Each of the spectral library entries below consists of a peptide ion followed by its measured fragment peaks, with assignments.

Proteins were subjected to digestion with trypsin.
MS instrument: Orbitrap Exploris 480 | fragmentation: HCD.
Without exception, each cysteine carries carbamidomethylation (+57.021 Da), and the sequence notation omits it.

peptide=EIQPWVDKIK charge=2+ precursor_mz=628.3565
  (885.519 100) [y7+]
  (136.076 91)
  (129.102 68) [y1-H2O+]
  (215.139 64) [a2+]
  (101.071 61) [imm. Q]
  (498.782 37) [y8-NH3++]
  (732.368 34)
  (120.081 30)
  (157.133 28)
  (197.128 26)
  (147.113 24) [y1+]
  (243.133 24) [b2+]
  (199.180 24)
  (883.447 22)
  (996.548 19) [y8-NH3+]
  (915.446 19)
  (225.123 19) [b2-H2O+]
  (846.458 18)
  (619.350 17) [parent-H2O++]
  (1029.464 17)
  (498.296 17)
  (353.180 16) [b3-H2O+]
  (175.119 15)
  (443.264 15) [y7++]
  (227.175 15)
  (102.055 15) [a1+]
  (785.394 15)
  (278.114 13)
  (144.080 13)
  (619.842 13) [parent-NH3++]
  (611.303 13)
  (739.411 13) [internal PWVDKI]
  (775.411 12)
  (831.431 12)
  (845.447 12)
  (660.345 12)
  (130.086 11) [y1-NH3+]
  (272.171 11)
  (596.352 11)
  (610.960 11)
  (1009.514 11)
  (849.921 11)
  (848.430 10)
  (835.926 10)
  (1028.516 10)
  (503.319 10) [y4+]
  (874.455 10)
  (371.192 10) [b3+]
  (721.357 10)
  (626.331 10) [internal PWVDK]
  (774.414 10)
  (143.118 9)
  (185.129 9)
  (665.342 9)
  (259.092 9)
  (761.379 9)
  (610.635 9)
  (265.118 9)
  (602.390 9) [y5+]
  (402.234 9)
  (995.493 8)
  (817.380 8)
  (873.461 8)
  (201.123 8)
Chance of being right: 99%

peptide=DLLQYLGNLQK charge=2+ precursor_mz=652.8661
  (879.440 100)
  (201.123 93) [a2+]
  (229.118 54) [b2+]
  (835.467 48) [y7+]
  (185.165 38)
  (314.208 38) [a3+]
  (129.102 33) [y1-H2O+]
  (173.129 26)
  (559.321 26) [y5+]
  (946.500 24) [y8-NH3+]
  (672.411 23) [y6+]
  (147.113 23) [y1+]
  (837.450 23)
  (242.150 22)
  (963.525 22) [y8+]
  (440.222 19)
  (950.530 16)
  (230.114 16)
  (1105.604 15)
  (101.071 14) [imm. Q]
  (120.081 14)
  (992.520 14)
  (342.205 14) [b3+]
  (213.159 13)
  (214.119 13)
  (494.307 13)
  (258.143 12) [y2-NH3+]
  (216.098 12)
  (130.086 12) [y1-NH3+]
  (987.610 12)
  (873.442 12)
  (199.180 12)
  (227.176 11)
  (275.172 11) [y2+]
  (102.055 10)
  (1076.612 9) [y9+]
  (738.390 9)
  (199.071 9)
  (327.204 9)
  (804.389 9)
  (774.410 9)
  (496.276 8)
  (110.071 8)
  (473.262 8)
  (609.366 8)
  (215.139 8)
  (257.159 8) [y2-H2O+]
  (136.076 8) [imm. Y]
  (737.392 8)
  (169.097 7)
  (243.131 7)
  (131.118 7)
  (736.384 7)
  (900.476 7)
  (455.262 7)
  (888.518 6)
  (286.140 6)
  (772.400 6)
  (470.261 6) [b4+]
  (300.120 6)
  (634.819 6)
  (782.391 6)
  (1026.501 6)
  (945.520 6)
Chance of being right: 99%